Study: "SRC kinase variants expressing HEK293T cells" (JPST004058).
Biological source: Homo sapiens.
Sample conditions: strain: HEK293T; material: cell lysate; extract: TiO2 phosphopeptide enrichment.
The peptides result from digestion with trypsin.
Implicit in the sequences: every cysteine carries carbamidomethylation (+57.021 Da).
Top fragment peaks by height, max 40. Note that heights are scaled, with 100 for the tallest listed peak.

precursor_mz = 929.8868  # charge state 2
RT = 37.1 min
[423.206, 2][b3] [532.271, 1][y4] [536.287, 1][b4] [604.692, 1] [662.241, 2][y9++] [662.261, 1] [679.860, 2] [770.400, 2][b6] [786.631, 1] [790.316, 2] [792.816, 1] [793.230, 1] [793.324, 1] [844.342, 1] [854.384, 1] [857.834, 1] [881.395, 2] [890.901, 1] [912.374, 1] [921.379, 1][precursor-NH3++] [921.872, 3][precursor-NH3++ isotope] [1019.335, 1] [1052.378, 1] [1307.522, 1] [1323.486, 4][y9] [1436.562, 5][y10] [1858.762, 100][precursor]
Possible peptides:
  FQFLPHAY(+79.97)Y(+79.97)QQEK | 90%
Mods: phosphorylation on Y8 and phosphorylation on Y9 | Theoretical neutral mass: 1857.7529 Da | Precursor error: +3.3 ppm | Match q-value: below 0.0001 | Protein: DNA-directed RNA polymerase I subunit RPA1 (POLR1A, O95602) | Organism: Homo sapiens